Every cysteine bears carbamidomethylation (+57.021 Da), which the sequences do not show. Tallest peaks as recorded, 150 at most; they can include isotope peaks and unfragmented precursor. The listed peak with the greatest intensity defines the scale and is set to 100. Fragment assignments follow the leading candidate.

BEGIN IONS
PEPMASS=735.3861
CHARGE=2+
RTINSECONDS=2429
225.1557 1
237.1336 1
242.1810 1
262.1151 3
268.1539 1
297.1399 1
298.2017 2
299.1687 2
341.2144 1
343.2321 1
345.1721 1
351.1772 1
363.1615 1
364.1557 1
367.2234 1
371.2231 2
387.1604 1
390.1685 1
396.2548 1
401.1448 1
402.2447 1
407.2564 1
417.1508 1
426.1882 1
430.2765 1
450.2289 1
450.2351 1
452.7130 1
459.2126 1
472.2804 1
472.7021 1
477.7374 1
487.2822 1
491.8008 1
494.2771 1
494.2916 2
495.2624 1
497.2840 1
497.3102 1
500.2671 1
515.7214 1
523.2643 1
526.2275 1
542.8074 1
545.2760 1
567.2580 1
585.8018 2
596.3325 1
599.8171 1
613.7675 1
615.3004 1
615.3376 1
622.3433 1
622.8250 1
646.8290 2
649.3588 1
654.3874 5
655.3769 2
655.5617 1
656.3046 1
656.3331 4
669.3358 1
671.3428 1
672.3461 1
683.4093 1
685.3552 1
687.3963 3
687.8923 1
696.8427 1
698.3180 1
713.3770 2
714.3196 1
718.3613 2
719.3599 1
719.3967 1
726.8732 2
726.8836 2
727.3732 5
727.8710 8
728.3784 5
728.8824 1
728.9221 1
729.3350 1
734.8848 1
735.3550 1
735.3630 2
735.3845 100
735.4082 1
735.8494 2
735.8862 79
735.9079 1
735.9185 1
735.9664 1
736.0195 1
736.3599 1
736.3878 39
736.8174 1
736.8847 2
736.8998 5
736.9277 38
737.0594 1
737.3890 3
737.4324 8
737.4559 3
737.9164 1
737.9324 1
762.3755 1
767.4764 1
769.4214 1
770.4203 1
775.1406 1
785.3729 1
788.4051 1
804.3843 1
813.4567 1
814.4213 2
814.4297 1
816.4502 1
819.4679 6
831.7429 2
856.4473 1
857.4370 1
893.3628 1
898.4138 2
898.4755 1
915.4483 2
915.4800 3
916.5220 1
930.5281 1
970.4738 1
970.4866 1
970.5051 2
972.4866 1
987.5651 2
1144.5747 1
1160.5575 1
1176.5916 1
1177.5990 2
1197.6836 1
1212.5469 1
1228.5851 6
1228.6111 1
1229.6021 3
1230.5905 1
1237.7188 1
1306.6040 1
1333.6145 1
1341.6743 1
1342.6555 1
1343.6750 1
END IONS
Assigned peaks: [(225.1557, "b2-NH3"), (343.2321, "a3"), (351.1772, "b6++"), (371.2231, "b3"), (500.2671, "b4"), (523.2643, "b9-NH3++"), (656.3331, "y5"), (671.3428, "y11++"), (726.8732, "precursor-NH3++"), (735.3845, "precursor++"), (735.8862, "precursor++ isotope"), (769.4214, "y6"), (770.4203, "y6 isotope"), (814.4297, "b7"), (856.4473, "y7"), (915.4800, "b8"), (970.5051, "y8"), (1176.5916, "b10"), (1228.5851, "y10"), (1341.6743, "y11")]
Candidates, best first:
  KIEENSITFNFK, probability 99%
PTMs: none
Chemical formula: C67H104N16O21
Error: +1.0 ppm
Explained intensity: 44%
Bond coverage: 9 of 11
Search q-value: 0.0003
Protein: Uncharacterized protein (NEF87_000728, A0ABY6HLQ2)
Position in protein: 171-182
Measured neutral mass: 1468.758 Da
Order taken from the database: F9-N10, F11-K12

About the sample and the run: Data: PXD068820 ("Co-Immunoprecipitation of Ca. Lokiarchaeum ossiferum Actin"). Organism of origin: Candidatus Lokiarchaeum ossiferum. Sample conditions: material: formaldehyde-crosslinked cell lysate; treatment: anti-Lokiactin antibody pull-down; extract: immunoprecipitation, on-bead digest. Enzymatic digestion was performed using trypsin. The instrument in this experiment was timsTOF HT.